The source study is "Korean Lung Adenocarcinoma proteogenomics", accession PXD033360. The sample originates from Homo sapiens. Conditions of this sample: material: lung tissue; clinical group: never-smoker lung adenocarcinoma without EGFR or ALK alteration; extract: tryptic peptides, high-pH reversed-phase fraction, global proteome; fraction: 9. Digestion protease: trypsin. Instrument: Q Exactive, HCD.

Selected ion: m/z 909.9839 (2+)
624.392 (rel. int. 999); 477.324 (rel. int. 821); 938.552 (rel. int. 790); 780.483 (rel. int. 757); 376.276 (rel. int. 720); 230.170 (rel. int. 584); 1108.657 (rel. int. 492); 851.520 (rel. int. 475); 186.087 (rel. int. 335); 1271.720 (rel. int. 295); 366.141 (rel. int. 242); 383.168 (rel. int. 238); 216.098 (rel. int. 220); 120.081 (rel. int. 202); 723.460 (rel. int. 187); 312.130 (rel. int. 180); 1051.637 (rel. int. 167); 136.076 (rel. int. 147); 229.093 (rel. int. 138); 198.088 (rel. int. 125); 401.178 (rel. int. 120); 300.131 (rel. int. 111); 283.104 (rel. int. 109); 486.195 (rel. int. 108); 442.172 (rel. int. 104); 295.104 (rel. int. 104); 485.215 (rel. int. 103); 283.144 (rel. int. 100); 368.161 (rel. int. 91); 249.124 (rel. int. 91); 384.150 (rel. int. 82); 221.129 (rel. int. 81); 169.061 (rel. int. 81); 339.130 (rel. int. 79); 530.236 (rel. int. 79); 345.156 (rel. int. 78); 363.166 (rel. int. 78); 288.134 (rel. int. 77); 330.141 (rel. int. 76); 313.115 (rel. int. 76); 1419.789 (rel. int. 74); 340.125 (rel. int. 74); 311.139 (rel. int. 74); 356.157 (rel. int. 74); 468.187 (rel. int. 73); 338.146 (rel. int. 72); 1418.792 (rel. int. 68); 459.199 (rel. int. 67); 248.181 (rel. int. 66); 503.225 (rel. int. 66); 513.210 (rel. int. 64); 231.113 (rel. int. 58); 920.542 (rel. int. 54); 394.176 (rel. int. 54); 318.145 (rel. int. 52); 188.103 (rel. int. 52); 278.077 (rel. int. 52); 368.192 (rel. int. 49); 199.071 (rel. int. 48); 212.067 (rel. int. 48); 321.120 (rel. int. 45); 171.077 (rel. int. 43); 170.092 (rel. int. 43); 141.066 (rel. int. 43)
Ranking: {"ANNTFYGLSAGVFTK(+229.16)": "99%"}
Modified residues: a TMT 6/10/11-plex tag on K15
Formula: C81[13C]4H128N19[15N]O24
Calculated mass: 1817.9515 Da
Cleavages seen: 13 of 14
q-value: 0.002
From protein: Aldehyde dehydrogenase 1A1 (ALDH1A1, P00352)
Location: 421-435
Order taken from the database: A1-N2
Peak identities: 624.392 y3, 477.324 y2, 938.552 y7, 780.483 y5, 376.276 y1, 230.170 cleaved tag, 1108.657 y9, 851.520 y6, 186.087 b2, 1271.720 y10, 383.168 b4-H2O, 216.098 int(NT), 120.081 imm F, 723.460 y4, 312.130 int(NNT-H2O), 1051.637 y8, 136.076 imm Y, 229.093 int(NN), 198.088 int(NT-H2O), 401.178 b4, 300.131 b3, 283.104 b3-NH3, 283.144 int(FY-CO), 368.161 int(FYG), 249.124 int(TF), 384.150 b4-NH3, 221.129 int(TF-CO), 169.061 b2-NH3, 530.236 b5-H2O, 345.156 int(NTF-H2O), 363.166 int(NTF), 330.141 int(NNT), 1419.789 y11 iso1, 311.139 int(FY), 1418.792 y11, 231.113 int(TF-H2O), 920.542 y7-H2O, 188.103 int(NT-CO)